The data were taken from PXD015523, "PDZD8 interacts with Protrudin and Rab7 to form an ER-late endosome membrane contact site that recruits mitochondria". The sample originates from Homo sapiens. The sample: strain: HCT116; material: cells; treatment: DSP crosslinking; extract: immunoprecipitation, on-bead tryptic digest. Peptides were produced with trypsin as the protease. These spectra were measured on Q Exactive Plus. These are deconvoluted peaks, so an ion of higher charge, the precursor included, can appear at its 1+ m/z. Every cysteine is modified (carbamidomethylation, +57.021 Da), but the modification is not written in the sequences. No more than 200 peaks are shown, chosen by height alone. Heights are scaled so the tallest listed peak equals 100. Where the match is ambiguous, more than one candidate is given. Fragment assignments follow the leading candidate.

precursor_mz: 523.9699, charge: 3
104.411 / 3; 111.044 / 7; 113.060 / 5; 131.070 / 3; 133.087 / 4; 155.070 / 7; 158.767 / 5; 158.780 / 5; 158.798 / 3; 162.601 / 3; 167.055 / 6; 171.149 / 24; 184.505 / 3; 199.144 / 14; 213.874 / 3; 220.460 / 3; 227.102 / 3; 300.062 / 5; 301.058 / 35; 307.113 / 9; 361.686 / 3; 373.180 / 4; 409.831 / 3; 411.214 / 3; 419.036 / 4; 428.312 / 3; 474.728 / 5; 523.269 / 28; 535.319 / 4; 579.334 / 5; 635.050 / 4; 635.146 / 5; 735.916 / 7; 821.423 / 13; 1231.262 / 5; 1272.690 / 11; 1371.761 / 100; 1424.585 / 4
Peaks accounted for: 579.334 y12(2+) | 1272.690 y13 +D | 1371.761 y14 +V | 735.916 y15(2+) +V | 199.144 b2 +VV | 171.149 a2
Putative peptide: VVVDALSGLKGDLAGR, 0.90
Mods: none
Monoisotopic mass: 1568.8886 Da
Mass error: -0.5 ppm
Share of listed intensity explained: 45%
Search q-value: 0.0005
Stretches of unproven order: A5-R16